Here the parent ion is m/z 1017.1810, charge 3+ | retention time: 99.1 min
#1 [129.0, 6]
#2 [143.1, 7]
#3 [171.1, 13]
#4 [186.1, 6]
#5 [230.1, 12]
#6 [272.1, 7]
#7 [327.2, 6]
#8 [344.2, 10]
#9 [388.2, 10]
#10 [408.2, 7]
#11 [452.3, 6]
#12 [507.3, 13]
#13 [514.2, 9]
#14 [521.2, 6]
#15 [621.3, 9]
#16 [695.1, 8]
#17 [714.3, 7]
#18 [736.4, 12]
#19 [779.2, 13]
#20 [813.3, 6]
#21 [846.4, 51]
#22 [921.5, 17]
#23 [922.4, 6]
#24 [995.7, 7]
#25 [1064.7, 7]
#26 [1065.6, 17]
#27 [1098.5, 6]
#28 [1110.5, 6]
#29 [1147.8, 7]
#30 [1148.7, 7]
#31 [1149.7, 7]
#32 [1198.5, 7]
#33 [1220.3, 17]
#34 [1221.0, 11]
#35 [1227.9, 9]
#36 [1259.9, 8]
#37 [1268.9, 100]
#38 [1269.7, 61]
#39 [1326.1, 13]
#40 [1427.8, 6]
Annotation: 621.3 y5, 736.4 y6 +D, 1220.3 y21++, 1268.9 y22++ +P, 1326.1 y23++ +N, 171.1 b2 +AV, 272.1 b3 +T, 514.2 b5 +QN, 327.2 y3-H2O, 143.1 a2, 846.4 y22+++ or y7-H2O, 921.5 y8 or b9
ID: AVTQNPPNVVVEIFDYDQVGKDEFLGR
Estimated confidence: 0.90
Other candidates: -
Modifications: none | Elemental formula: C137H209N35O44 | Theoretical neutral mass: 3048.5193 Da | Mass error: +0.6 ppm | Share of listed intensity explained: 48% | Cleavages seen: 7 of 26 | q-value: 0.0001 | Measured neutral mass: 3048.521 Da

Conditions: In terms of species, the sample is from Xenopus laevis. Recorded for this sample: material: egg extract; extract: biotinylated H3.3 N-terminal tail peptide pull-down, streptavidin beads. Protease used: trypsin. Instrument used: Orbitrap Fusion. Fragmentation used: HCD. Expect fragment mass errors of up to 0.5 m/z.